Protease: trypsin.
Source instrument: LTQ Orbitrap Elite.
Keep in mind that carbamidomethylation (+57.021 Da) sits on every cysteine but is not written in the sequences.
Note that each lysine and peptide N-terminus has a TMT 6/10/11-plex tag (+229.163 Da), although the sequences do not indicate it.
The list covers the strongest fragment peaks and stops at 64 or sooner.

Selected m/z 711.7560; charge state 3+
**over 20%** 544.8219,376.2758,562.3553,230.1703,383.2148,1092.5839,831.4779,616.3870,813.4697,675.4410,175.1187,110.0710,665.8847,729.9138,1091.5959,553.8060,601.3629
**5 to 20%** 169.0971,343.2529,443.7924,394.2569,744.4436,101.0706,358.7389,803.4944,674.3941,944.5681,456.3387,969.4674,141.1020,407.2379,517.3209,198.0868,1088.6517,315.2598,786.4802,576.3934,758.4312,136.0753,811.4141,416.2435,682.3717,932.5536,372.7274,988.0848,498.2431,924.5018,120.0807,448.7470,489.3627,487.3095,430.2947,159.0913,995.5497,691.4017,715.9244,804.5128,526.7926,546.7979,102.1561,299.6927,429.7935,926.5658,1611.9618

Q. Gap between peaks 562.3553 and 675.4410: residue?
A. The spacing comes out at 113.0857. That corresponds to leucine or isoleucine (L/I), residue mass 113.0841.

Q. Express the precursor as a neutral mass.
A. 2132.246 Da [(m/z − 1.00728) × 3].

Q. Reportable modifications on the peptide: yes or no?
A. No, none.

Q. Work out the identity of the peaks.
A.
101.0706  Q immonium
159.0913  W immonium
230.1703  cleaved tag
358.7389  b(2) 2+
376.2758  y(1)
394.2569  b(3) 2+
443.7924  b(4) 2+
487.3095  b(5) 2+
544.8219  b(6) 2+
562.3553  y(2)
601.3629  b(7) 2+
665.8847  b(8) 2+
675.4410  y(3)
729.9138  b(9) 2+
803.4944  y(4)

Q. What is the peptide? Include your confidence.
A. KEAVSDLEQLWK
Confidence: very high, 99%

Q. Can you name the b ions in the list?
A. b2, b3, b4, b5, b6, b7, b8 and b9.

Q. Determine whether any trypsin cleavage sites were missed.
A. 1 altogether: after K1.